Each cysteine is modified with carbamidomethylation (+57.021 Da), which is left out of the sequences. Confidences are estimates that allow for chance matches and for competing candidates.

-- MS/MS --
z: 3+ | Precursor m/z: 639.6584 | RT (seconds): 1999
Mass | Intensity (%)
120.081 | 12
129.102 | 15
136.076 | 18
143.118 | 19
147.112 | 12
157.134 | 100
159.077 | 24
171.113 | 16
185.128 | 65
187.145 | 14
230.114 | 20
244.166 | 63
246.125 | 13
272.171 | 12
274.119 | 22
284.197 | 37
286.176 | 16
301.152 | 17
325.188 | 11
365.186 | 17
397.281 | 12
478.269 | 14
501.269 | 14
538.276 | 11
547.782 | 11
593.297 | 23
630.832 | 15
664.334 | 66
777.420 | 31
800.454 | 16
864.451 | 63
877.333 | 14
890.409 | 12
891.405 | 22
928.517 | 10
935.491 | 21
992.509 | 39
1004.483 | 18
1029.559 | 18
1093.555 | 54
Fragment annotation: 147.11 (y1+); 129.10 (y1-H2O+)
Rank 1: NQVTAIAEDGSEQVINTK
Est. probability: 0.60
Precursor neutral mass: 1915.953 Da
Likely co-fragmented peptide: AITGASLADIM[Oxidation]AK, charge 2, m/z 639.34; its peaks: 185.13 (b2+); 286.18 (b3+); 365.19 (y3+); 478.27 (y4+); 501.27 (b6+); 593.30 (y5+); 664.33 (y6+); 777.42 (y7+); 864.45 (y8+); 935.49 (y9+); 992.51 (y10+); 1093.56 (y11+)

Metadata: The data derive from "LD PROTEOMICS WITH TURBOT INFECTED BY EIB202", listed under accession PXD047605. Sample species: Scophthalmus maximus. The sample: material: liver lipid droplets; time: 48 hours post-injection; treatment: PBS injection (control). The enzyme used for digestion was trypsin. MS/MS on Q Exactive HF, fragmentation by HCD.